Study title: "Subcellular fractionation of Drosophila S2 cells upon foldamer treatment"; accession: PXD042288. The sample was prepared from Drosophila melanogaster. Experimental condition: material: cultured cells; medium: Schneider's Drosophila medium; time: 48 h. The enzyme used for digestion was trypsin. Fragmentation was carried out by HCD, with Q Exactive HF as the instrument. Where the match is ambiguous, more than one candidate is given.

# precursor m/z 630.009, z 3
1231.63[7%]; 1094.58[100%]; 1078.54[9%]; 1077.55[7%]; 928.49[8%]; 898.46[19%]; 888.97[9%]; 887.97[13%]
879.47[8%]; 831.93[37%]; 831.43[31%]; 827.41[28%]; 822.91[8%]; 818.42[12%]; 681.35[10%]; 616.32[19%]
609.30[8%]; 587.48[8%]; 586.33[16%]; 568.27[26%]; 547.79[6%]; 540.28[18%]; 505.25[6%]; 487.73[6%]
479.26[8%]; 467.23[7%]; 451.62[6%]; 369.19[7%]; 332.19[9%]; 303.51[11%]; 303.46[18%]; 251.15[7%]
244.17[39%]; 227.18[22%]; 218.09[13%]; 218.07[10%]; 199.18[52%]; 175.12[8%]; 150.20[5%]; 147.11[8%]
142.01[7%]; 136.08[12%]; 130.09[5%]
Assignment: ILTSELHPVAPNHFGQK (prob. 99%)
Elemental formula: C86H134N24O24 | Theoretical neutral mass: 1887.0003 Da | Bonds covered: 10 of 16 | Species: Drosophila melanogaster | Measured neutral mass: 1887.005 Da
Fragment annotation: y_1-17 (130.09), y_1 (147.11), a_2 (199.18), b_2 (227.18), int LH (251.15), y_3 (332.19), y_4 (479.26), y_10^2 (547.79), y_5 (616.32), y_15-17^2 (822.91), y_7 (827.41), y_15^2 (831.43), y_15^2 M+1 (831.93), y_16^2 (887.97), y_8 (898.46), y_10-17 (1077.55), y_10 (1094.58), y_11 (1231.63)